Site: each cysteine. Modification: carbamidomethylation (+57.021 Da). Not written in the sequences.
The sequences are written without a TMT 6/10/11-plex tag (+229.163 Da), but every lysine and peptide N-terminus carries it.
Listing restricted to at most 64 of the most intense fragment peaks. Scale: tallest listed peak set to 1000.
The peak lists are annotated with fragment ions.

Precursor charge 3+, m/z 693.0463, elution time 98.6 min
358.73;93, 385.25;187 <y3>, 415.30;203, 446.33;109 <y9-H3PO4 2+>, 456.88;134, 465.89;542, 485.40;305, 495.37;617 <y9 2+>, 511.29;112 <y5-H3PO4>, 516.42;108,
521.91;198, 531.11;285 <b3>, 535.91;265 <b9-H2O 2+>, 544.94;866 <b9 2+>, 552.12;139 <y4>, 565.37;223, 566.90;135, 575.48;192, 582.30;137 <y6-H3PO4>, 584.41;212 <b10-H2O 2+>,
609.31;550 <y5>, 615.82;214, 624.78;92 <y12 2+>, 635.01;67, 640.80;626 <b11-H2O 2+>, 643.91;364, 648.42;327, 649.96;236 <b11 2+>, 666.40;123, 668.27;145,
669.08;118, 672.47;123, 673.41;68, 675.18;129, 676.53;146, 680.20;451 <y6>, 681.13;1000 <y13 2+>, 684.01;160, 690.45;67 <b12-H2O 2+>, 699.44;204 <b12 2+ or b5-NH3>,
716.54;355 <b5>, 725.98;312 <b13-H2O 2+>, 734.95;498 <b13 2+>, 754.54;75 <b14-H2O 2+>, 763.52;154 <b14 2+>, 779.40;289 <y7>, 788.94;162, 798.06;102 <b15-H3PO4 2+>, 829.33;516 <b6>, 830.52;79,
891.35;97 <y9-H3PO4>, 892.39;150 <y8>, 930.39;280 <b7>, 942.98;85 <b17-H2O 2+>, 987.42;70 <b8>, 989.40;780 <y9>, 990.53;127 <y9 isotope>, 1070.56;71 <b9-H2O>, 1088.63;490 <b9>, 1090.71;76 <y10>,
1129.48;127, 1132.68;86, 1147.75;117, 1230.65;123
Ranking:
1. TSLQGLTGTPLVAGS[Phospho]PIR (very high)
Modified residues: phosphorylation on S15
Theoretical neutral mass: 2076.1183 Da
Precursor mass error: -0.6 ppm
Intensity explained: 69%
Cleavages seen: 12 of 17
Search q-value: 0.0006
Protein: Insulin gene enhancer protein ISL-2 (ISL2, Q96A47)
Protein positions: 265-282
Species: Homo sapiens
Precursor neutral mass: 2076.117 Da

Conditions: Material from Homo sapiens was analysed. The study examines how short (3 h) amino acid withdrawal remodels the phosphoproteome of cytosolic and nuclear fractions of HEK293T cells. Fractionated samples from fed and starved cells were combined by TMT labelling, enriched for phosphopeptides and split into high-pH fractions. The sample: strain: HEK293T; material: cells; extract: phosphopeptide enrichment (Fe-NTA); fraction: 1. The sample was digested using trypsin. Measured on Orbitrap Fusion Lumos (CID). Fragment tolerance: 0.5 m/z.